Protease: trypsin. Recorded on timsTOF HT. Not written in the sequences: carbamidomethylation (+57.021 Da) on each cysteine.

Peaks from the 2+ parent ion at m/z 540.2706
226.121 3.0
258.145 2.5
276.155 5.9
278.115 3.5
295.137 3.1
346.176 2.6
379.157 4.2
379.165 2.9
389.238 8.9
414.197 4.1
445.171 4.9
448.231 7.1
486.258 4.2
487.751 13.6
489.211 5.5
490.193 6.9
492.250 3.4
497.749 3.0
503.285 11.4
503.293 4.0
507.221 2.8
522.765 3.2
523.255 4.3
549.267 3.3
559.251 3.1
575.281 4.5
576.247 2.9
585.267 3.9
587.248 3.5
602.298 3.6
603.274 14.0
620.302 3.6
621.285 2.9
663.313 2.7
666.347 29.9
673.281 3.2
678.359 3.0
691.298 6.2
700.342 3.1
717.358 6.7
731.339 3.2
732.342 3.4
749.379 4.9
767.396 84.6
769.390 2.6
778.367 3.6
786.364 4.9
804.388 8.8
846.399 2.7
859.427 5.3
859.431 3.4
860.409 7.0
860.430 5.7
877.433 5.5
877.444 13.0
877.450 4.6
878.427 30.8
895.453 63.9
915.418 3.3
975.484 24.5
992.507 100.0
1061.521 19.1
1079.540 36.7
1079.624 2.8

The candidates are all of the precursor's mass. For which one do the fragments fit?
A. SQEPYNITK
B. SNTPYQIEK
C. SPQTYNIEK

SPQTYNIEK, listed as C. Matched ions (b and y): 1 for A, 5 for B and 11 for C.

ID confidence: 99%
Peak labels:
226.121: internal PQ
258.145: y2-H2O
276.155: y2
278.115: internal YN
295.137: b3-H2O
389.238: y3
414.197: b4
448.231: y7++
486.258: y4-NH3
487.751: y8-H2O++
503.285: y4
507.221: internal QTYN
559.251: b5-H2O
663.313: a6
666.347: y5
691.298: b6
717.358: internal PQTYNI
749.379: y6-H2O
767.396: y6
804.388: b7
877.444: y7-H2O
878.427: y7-NH3
895.453: y7
915.418: b8-H2O
975.484: y8-NH3
992.507: y8
1079.540: precursor